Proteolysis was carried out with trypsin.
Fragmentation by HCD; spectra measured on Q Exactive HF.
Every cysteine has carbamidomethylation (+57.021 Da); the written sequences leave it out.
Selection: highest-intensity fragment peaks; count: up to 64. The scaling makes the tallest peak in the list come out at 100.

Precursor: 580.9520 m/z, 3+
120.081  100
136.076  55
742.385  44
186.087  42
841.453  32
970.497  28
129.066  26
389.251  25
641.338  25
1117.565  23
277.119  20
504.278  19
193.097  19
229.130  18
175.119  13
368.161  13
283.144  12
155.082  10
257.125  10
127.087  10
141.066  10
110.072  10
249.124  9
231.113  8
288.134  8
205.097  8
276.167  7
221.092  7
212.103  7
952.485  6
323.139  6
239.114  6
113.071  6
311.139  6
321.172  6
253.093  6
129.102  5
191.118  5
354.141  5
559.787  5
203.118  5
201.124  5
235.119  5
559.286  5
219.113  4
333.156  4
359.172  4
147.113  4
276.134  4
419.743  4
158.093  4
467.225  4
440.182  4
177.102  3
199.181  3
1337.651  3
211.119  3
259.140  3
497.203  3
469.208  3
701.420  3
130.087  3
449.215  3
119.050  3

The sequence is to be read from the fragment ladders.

A neutral mass of 1739.834 Da follows from the precursor at m/z 580.9520 with charge 3+.

y-ion ladder, read starting at the C-terminus, from H2O plus a proton (19.018):
y1 175.119: +156.101 = R
y2 276.167: +101.048 = T
y3 389.251: +113.084 = L/I
y4 504.278: +115.027 = D
y5 641.338: +137.060 = H
y6 742.385: +101.047 = T
y7 841.453: +99.068 = V
y8 970.497: +129.044 = E
y9 1117.565: +147.068 = F
y11 1337.651: +220.086 = a gap consistent with G + Y
From the last y ion up to MH+: 403.19 = residues not identified by this step

b ions, from the N-terminus, starting at a proton (1.007):
b ion 129.066: +128.059 = a gap consistent with Q, or A + G
b ion 186.087: +57.021 = G
b ion 257.125: +71.038 = A

Across the two ladders, b 257.125 to the complement of y 1337.651: 147.07 = F

Partial sequence: [128.059]GAF[220.086]FEVTHDLTR. Read L as L or I.

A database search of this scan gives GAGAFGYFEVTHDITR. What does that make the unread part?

128.059 Da is GA, whose residues add up to 128.059.
220.086 Da is GY, whose residues add up to 220.085.
The whole peptide comes to 1739.827 Da, against 1739.834 measured.

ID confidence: 0.99
Assigned peaks: 110.072 -> H immonium | 120.081 -> F immonium | 129.066 -> b2 | 136.076 -> Y immonium | 158.093 -> a3 | 175.119 -> y1 | 177.102 -> internal FG-CO | 186.087 -> b3 | 191.118 -> internal AF-CO | 193.097 -> internal GY-CO | 201.124 -> internal VT | 205.097 -> internal FG | 219.113 -> internal AF | 221.092 -> internal GY | 229.130 -> a4 | 239.114 -> b4-H2O | 249.124 -> internal FE-CO | 253.093 -> internal HD | 257.125 -> b4 | 259.140 -> y2-NH3 | 276.134 -> internal GAF | 276.167 -> y2 | 277.119 -> internal FE | 283.144 -> internal YF-CO | 311.139 -> internal YF | 321.172 -> y5 2+ | 333.156 -> internal GAFG | 354.141 -> internal THD | 368.161 -> internal FGY | 389.251 -> y3 | 440.182 -> internal YFE | 467.225 -> internal EVTH | 497.203 -> internal GYFE | 504.278 -> y4 | 559.286 -> y9 2+ | 559.787 -> y9 2+ 13C | 641.338 -> y5 | 742.385 -> y6 | 841.453 -> y7 | 952.485 -> y8-H2O | 970.497 -> y8 | 1117.565 -> y9 | 1337.651 -> y11